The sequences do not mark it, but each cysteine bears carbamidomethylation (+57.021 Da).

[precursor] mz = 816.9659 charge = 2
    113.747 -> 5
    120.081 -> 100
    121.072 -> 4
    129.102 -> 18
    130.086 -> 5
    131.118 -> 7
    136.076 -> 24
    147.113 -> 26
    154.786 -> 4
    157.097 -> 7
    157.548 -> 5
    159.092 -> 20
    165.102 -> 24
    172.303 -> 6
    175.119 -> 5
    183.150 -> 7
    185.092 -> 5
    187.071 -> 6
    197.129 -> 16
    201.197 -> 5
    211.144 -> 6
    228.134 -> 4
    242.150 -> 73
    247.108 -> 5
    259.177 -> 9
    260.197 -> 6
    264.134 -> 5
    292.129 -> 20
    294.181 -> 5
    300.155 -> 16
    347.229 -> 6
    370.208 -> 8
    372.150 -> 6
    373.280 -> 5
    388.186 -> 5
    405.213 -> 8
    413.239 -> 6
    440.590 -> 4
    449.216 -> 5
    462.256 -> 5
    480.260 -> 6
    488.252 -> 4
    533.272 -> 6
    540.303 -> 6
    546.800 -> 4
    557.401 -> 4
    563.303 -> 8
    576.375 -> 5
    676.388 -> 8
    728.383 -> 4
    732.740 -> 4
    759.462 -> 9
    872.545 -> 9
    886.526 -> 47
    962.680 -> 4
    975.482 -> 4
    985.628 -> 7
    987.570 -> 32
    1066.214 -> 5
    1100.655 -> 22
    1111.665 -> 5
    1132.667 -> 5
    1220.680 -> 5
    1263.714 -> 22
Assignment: GALQYLTPLLTDSLK
Confidence: 99%
Alternatives: n/a
Modifications: none; Formula: C75H125N17O23; Error: +2.3 ppm; Bond coverage: 11 of 14; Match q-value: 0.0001; Precursor neutral mass: 1631.917 Da
Marked peaks:
    113.747 -> 5 unassigned
    120.081 -> 100 unassigned
    121.072 -> 4 unassigned
    129.102 -> 18 y(1)-H2O
    130.086 -> 5 y(1)-NH3
    131.118 -> 7 unassigned
    136.076 -> 24 immonium Y
    147.113 -> 26 y(1)
    154.786 -> 4 unassigned
    157.097 -> 7 unassigned
    157.548 -> 5 unassigned
    159.092 -> 20 unassigned
    165.102 -> 24 unassigned
    172.303 -> 6 unassigned
    175.119 -> 5 unassigned
    183.150 -> 7 unassigned
    185.092 -> 5 unassigned
    187.071 -> 6 unassigned
    197.129 -> 16 unassigned
    201.197 -> 5 unassigned
    211.144 -> 6 unassigned
    228.134 -> 4 unassigned
    242.150 -> 73 b(3)
    247.108 -> 5 unassigned
    259.177 -> 9 unassigned
    260.197 -> 6 y(2)
    264.134 -> 5 unassigned
    292.129 -> 20 unassigned
    294.181 -> 5 unassigned
    300.155 -> 16 unassigned
    347.229 -> 6 y(3)
    370.208 -> 8 b(4)
    372.150 -> 6 unassigned
    373.280 -> 5 unassigned
    388.186 -> 5 unassigned
    405.213 -> 8 int LQY
    413.239 -> 6 unassigned
    440.590 -> 4 unassigned
    449.216 -> 5 unassigned
    462.256 -> 5 y(4)
    480.260 -> 6 unassigned
    488.252 -> 4 unassigned
    533.272 -> 6 b(5)
    540.303 -> 6 int PLLTD
    546.800 -> 4 unassigned
    557.401 -> 4 unassigned
    563.303 -> 8 y(5)
    576.375 -> 5 unassigned
    676.388 -> 8 y(6)
    728.383 -> 4 unassigned
    732.740 -> 4 unassigned
    759.462 -> 9 unassigned
    872.545 -> 9 unassigned
    886.526 -> 47 y(8)
    962.680 -> 4 unassigned
    975.482 -> 4 unassigned
    985.628 -> 7 unassigned
    987.570 -> 32 y(9)
    1066.214 -> 5 unassigned
    1100.655 -> 22 y(10)
    1111.665 -> 5 unassigned
    1132.667 -> 5 unassigned
    1220.680 -> 5 unassigned
    1263.714 -> 22 y(11)

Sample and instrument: Enzyme: trypsin. Data acquired on Q Exactive.